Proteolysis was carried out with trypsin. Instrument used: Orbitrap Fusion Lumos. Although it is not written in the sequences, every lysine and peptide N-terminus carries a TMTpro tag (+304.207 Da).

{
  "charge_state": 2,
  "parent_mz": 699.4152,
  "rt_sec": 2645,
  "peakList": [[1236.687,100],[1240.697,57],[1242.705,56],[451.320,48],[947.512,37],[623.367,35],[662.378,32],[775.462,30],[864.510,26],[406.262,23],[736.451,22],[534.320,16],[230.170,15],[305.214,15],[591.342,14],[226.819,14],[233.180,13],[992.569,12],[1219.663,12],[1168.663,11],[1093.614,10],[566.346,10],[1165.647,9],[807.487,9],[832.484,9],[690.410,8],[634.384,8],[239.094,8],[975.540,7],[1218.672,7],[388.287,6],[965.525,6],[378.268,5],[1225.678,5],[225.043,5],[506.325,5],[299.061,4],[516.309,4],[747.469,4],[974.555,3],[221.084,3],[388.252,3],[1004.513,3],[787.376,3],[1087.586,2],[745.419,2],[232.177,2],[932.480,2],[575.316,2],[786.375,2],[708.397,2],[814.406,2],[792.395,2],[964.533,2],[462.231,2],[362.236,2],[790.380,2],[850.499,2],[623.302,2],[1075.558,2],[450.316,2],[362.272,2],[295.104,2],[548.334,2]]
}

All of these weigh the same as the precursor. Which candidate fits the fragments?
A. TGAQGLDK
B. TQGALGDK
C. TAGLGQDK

B fits best.

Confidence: 99%
Fragment ions: 451.320 = y1, 947.512 = b7, 623.367 = y3, 662.378 = b4, 775.462 = b5, 864.510 = y6, 406.262 = b1, 736.451 = y4, 534.320 = b2, 305.214 = tag ion, 591.342 = b3, 992.569 = y7, 566.346 = y2, 807.487 = y5, 832.484 = b6, 690.410 = precursor-H2O(2+), 634.384 = a4, 975.540 = y7-NH3, 378.268 = a1, 506.325 = a2, 516.309 = b2-H2O, 747.469 = a5, 974.555 = y7-H2O, 548.334 = y2-H2O